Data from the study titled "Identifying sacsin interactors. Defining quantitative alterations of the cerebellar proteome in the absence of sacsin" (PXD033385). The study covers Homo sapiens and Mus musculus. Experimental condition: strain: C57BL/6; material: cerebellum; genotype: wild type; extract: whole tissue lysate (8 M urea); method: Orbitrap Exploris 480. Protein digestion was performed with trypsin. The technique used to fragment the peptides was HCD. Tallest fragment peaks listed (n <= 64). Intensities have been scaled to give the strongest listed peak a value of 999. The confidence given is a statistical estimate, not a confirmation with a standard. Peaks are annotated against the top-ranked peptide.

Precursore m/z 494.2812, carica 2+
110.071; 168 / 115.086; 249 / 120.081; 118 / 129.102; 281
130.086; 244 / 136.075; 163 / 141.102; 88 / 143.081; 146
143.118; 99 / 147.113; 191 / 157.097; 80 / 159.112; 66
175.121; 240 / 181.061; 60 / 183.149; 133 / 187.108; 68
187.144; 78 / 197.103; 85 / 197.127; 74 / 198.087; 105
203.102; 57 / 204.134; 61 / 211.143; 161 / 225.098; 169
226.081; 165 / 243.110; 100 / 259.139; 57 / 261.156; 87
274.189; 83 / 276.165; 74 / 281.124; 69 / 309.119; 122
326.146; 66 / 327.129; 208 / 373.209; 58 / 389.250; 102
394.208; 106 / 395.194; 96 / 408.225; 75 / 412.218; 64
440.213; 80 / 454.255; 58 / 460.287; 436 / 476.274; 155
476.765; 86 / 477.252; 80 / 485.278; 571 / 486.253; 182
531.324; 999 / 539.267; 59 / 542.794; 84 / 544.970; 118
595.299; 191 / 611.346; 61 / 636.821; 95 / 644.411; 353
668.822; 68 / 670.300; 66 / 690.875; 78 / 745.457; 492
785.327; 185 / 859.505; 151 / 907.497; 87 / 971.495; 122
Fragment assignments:
175.12	y1
276.17	y2
389.25	y3
460.29	y4
531.32	y5
644.41	y6
745.46	y7
859.51	y8
243.11	b2
259.14	y2-NH3
225.10	b2-H2O
226.08	b2-NH3
326.15	b3-H2O
327.13	b3-NH3
440.21	b4-NH3
485.28	parent-H2O(2+)
115.09	internal AA-CO
143.08	internal AA
Match: QNTLAALTR [99%]
Modified residues: none
Mass error: -3.1 ppm
Residues the ladder does not order: none
Probable co-eluting peptide: TTDMMFGGK, 2+, precursor 494.22. Ions: y1 147.11, b2 203.10, y2 204.13, y3 261.16, y4 408.23, y5 539.27, y7 785.33